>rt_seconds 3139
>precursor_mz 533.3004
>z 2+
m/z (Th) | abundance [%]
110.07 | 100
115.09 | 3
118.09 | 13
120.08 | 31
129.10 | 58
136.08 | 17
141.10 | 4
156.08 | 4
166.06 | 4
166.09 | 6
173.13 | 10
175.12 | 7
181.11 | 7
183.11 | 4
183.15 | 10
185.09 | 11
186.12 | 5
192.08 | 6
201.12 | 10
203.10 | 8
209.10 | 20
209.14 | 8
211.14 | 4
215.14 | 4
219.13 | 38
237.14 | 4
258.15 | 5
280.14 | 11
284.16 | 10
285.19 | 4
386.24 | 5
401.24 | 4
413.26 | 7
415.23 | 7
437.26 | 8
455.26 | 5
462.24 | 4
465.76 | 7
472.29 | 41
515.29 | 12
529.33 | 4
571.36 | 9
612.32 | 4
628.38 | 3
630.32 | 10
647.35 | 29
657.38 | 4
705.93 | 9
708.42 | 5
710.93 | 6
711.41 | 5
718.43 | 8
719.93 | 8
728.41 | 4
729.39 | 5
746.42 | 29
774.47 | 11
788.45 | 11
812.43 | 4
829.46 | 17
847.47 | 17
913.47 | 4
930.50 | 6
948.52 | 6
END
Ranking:
* KGVTFNVTTV (99%)
Calculated mass: 1064.5866 Da | Matched intensity: 36% | Bonds covered: 7 of 9 | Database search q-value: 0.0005 | Protein match: Chloride intracellular channel protein 1 (CLIC1, O00299) | Residues: 37-46 | Neutral mass: 1064.586 Da | Order taken from the database: K1-G2, F5-N6
Peak annotations:
118.09	y1
120.08	imm(F)
186.12	b2
201.12	y2-H2O
219.13	y2
258.15	internal-GVT
285.19	b3
386.24	b4
401.24	y4-H2O
415.23	b8-H2O 2+
462.24	internal-VTFN
465.76	b9-H2O 2+
630.32	b6-NH3
647.35	b6
718.43	a7
728.41	b7-H2O
729.39	b7-NH3
746.42	b7
829.46	b8-H2O
847.47	b8
930.50	b9-H2O
948.52	b9

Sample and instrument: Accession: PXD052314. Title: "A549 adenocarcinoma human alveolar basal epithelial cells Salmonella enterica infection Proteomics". The study's record names Escherichia coli and Homo sapiens. Protease treatment was omitted before the peptides were measured. Spectra were acquired by HCD fragmentation; the instrument was Orbitrap Exploris 480.